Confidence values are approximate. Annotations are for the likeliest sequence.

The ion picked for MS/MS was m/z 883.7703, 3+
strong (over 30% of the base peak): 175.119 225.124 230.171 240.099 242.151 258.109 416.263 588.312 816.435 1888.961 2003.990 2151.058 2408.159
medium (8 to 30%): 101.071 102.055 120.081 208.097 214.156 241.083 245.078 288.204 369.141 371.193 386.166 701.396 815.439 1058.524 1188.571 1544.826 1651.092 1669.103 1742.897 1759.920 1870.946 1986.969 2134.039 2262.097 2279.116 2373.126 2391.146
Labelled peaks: y1 +R 175.119, y2 +L 288.204, y3 +Q 416.263, y5 +GD 588.312, y6 +I 701.396, y7 +N 815.439, y9 +NE 1058.524, y11 +K(tmt)E 1544.826, y12^2+ +S 816.435, y13 +Q 1759.920, y14 +E 1888.961, y15 +D 2003.990, y16 +F 2151.058, y17 +Q 2279.116, y18 +E 2408.159, b2 +LQ 242.151, b3 +E 371.193, y13-17 1742.897, y14-18 1870.946, y15-17 1986.969, y16-17 2134.039, y17-17 2262.097, y18-17 2391.146, b2-17 225.124, a2 214.156, QE-18 internal 240.099, DE internal 245.078, QE internal 258.109, QEQ internal 386.166, Imm-Q 101.071, Imm-E 102.055, Imm-F 120.081, cleaved tag 230.171
Sequence: LQEQFDEQSK(tmt)ENENIGDQLR - 0.99
Modified residues: a TMT 6/10/11-plex tag on K10; Theoretical neutral mass: 2648.2881 Da; Observed mass: 2648.289 Da; Residues the ladder does not order: L1-Q2, K10-E11, N12-E13, G16-D17

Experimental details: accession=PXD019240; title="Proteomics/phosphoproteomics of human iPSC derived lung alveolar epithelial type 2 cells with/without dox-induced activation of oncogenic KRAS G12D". Organism of origin: Homo sapiens. Sample conditions: strain: iPSC line with NKX2-1 GFP and SFTPC tdTomato reporters; material: iPSC-derived alveolar epithelial type 2 cells; genotype: doxycycline-inducible KRAS G12D in AAVS1; extract: whole proteome; tmt mix: doxycycline vs vehicle. Enzymatic digestion was performed using trypsin. Tandem mass spectra were obtained on Q Exactive HF-X. Where isotope peaks gave a fragment's charge, it was converted to its singly charged m/z.